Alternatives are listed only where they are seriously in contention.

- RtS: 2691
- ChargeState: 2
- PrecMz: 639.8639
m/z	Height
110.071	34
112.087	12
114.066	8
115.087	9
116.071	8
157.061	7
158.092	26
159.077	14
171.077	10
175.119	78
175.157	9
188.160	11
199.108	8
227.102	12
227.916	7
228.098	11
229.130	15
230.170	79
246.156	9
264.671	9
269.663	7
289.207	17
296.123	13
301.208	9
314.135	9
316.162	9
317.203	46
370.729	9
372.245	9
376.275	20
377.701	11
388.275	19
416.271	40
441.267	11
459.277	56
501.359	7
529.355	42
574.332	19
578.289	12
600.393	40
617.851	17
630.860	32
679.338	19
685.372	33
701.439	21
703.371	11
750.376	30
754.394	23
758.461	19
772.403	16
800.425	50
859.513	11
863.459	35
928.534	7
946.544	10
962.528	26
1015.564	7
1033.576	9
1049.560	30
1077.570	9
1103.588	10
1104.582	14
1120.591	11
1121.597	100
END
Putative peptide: [TMT6plex]-SVLATGTSSAR
Conf.: 0.99
Formula: C50[13C]4H96N15[15N]O19 | Calculated monoisotopic mass: 1277.7142 Da | Intensity explained: 52% | Backbone bonds with an ion: 10 of 10 | Neutral mass: 1277.713 Da | Residues the ladder does not order: none
Marked peaks: imm. R-NH3 112.087, y1-NH3 158.092, TG internal 159.077, y1 175.119, y2-NH3 229.130, whole tag 230.170, y2 246.156, a1 289.207, y3-NH3 316.162, b1 317.203, a2 388.275, b2 416.271, a3 501.359, b3 529.355, y6 578.289, b4 600.393, p-H2O(2+) 630.860, y7 679.338, b5 701.439, y8 750.376, b6 758.461, b7 859.513, y9 863.459, b8-H2O 928.534, b8 946.544, y10 962.528, b9-H2O 1015.564, b9 1033.576

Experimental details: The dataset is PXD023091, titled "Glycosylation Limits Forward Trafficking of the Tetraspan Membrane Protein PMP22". The sample analysed here came from Homo sapiens. The study asks how N-glycosylation and ER quality control factors limit plasma membrane trafficking of PMP22 and its Charcot-Marie-Tooth disease variants. Myc-tagged wild type, glycosylation-deficient N41Q and unstable L16P PMP22 were expressed in HEK293 cells and co-immunoprecipitated with anti-myc beads; interacting proteins were quantified by TMT 6-plex against mock (untagged) controls. Sample conditions: strain: HEK293; material: cell lysate; treatment: anti-myc co-immunoprecipitation (PMP22 bait); extract: anti-myc immunoprecipitate; method: TMT 6-plex, MudPIT LC-MS/MS. Peptides were produced with trypsin as the protease. Fragmented by HCD.